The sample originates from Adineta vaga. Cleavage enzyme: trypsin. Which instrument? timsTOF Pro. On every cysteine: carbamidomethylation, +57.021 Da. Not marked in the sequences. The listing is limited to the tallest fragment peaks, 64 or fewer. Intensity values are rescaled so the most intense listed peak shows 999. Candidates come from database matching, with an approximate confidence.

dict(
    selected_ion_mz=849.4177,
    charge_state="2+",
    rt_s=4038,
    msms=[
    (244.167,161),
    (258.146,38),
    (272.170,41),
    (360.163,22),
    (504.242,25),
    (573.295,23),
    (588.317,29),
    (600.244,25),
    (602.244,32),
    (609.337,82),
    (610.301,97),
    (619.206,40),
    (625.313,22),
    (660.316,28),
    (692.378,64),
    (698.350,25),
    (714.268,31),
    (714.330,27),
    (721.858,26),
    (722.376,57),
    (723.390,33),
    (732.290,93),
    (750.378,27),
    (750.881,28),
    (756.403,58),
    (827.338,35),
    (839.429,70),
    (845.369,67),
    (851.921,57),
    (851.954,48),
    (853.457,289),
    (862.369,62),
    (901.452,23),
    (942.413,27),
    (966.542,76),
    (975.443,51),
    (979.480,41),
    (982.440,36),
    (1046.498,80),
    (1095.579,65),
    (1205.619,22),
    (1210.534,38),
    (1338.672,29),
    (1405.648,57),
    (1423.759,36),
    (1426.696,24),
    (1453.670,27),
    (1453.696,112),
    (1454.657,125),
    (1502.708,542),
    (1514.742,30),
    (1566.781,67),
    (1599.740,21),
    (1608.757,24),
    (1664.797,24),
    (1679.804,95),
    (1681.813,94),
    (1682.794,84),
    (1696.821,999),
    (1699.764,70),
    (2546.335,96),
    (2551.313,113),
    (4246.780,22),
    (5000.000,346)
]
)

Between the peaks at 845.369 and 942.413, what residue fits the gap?
Gap: 97.044 | Match: proline (P) | Residue mass: 97.053

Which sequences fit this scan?
MLDDQELPFHIDPK
Estimated confidence: confident

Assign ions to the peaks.
244.167: y2
609.337: y5
756.403: y6
853.457: y7
966.542: y8
1095.579: y9
1338.672: y11
1453.696: y12
1566.781: y13
360.163: b3
732.290: b6
845.369: b7
942.413: b8
1454.657: b12
1205.619: y10-18
714.268: b6-18
610.301: PFHID internal

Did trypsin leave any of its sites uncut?
Missed sites: 0.

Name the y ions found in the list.
y2, y5, y6, y7, y8, y9, y11, y12 and y13.